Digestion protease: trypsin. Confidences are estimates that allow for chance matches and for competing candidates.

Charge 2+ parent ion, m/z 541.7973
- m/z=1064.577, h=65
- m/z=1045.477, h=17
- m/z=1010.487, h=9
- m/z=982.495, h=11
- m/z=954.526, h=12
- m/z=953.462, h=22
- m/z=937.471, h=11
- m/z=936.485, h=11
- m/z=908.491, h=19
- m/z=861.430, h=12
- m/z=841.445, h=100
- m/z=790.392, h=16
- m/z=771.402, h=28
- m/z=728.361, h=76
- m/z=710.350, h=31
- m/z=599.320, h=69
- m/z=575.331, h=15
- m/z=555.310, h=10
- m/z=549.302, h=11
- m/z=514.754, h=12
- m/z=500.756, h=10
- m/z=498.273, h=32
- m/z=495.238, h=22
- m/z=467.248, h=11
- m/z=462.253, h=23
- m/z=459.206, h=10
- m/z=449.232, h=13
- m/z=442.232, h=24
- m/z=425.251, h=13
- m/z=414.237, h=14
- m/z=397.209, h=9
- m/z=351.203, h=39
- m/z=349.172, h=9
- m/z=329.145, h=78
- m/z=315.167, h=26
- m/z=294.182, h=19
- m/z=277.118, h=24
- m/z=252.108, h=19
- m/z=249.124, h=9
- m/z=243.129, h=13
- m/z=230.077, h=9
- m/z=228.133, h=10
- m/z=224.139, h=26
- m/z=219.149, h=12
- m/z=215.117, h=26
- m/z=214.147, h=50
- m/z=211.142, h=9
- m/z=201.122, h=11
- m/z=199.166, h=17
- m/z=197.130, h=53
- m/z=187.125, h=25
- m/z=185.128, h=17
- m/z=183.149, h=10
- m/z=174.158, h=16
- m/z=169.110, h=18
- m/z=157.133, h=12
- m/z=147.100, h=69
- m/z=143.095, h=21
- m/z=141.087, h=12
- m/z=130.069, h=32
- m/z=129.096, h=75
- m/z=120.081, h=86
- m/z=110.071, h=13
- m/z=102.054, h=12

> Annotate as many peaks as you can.
294.182 (y2 +FK), 351.203 (y3 +G), 498.273 (y4 +F), 599.320 (y5 +T), 728.361 (y6 +E), 841.445 (y7 +L), 954.526 (y8 +L), 936.485 (b8), 710.350 (y6-H2O), 224.139 (b2-H2O), 467.248 (b4-NH3), 771.402 (b7-H2O), 908.491 (a8), 102.054 (E immonium), 120.081 (F immonium)

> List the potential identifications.
QLLETFGFK, almost certain

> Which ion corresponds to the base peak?
The ion observed at m/z 841.445 is y7. It represents the last 7 residues (LETFGFK), charge 1+.

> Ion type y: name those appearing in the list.
y2, y3, y4, y5, y6, y7 and y8.

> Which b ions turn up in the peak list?
b8.